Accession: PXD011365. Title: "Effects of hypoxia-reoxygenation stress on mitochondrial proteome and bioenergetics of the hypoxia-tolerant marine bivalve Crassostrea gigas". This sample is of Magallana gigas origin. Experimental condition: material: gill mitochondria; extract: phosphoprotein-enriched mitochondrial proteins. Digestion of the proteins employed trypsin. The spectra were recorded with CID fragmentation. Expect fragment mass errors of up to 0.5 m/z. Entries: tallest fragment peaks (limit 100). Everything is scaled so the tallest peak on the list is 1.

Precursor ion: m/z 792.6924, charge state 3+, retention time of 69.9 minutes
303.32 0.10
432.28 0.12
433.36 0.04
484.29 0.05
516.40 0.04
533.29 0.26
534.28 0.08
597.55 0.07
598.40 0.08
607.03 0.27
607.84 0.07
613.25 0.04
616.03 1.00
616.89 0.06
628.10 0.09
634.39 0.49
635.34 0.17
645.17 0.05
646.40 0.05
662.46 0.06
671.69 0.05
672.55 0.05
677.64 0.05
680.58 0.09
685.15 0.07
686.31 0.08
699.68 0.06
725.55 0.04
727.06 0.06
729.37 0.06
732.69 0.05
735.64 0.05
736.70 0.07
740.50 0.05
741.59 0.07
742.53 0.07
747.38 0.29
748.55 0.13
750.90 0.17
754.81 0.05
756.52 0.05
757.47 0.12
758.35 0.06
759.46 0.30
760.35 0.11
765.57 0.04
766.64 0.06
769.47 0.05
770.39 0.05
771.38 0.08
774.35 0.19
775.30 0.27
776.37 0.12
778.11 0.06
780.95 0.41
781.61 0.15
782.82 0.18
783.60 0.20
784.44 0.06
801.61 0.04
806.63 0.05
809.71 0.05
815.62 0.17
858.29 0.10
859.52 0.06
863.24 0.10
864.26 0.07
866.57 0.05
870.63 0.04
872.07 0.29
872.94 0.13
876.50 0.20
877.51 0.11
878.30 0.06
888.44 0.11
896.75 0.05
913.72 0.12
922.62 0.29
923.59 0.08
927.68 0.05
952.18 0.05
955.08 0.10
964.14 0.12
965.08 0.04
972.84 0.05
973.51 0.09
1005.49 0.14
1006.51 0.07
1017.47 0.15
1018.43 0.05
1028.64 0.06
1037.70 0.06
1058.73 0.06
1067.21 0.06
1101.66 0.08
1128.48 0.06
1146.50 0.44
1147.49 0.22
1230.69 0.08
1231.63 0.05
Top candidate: DKTGEDIEEEPQEELTTEQR
Probability correct: 99%
Monoisotopic mass: 2375.0612 Da
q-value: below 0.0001
Organism: Magallana gigas
Precursor neutral mass: 2375.055 Da
Matched peaks: y_2+ (303.32) | y_3+ (432.28) | y_4+ (533.29) | y_5+ (634.39) | y_6+ (747.38) | y_7+ (876.50) | y_8+ (1005.49) | y_10+ (1230.69) | y_10++ (616.03) | y_11++ (680.58) | b_6+ (646.40) | b_7+ (759.46) | b_8+ (888.44) | b_9+ (1017.47) | b_10+ (1146.50) | b_12++ (686.31) | b_13++ (750.90) | b_14++ (815.62) | b_15++ (872.07) | b_16++ (922.62) | b_19++ (1101.66) | y_6-H2O+ (729.37) | b_10-H2O+ (1128.48) | b_17-H2O++ (964.14) | y_3+ M+1 (433.36) | y_4+ M+1 (534.28) | y_5+ M+1 (635.34) | y_6+ M+1 (748.55) | b_7+ M+1 (760.35) | y_7+ M+1 (877.51) | y_8+ M+1 (1006.51) | b_9+ M+1 (1018.43) | b_10+ M+1 (1147.49) | y_10+ M+1 (1231.63)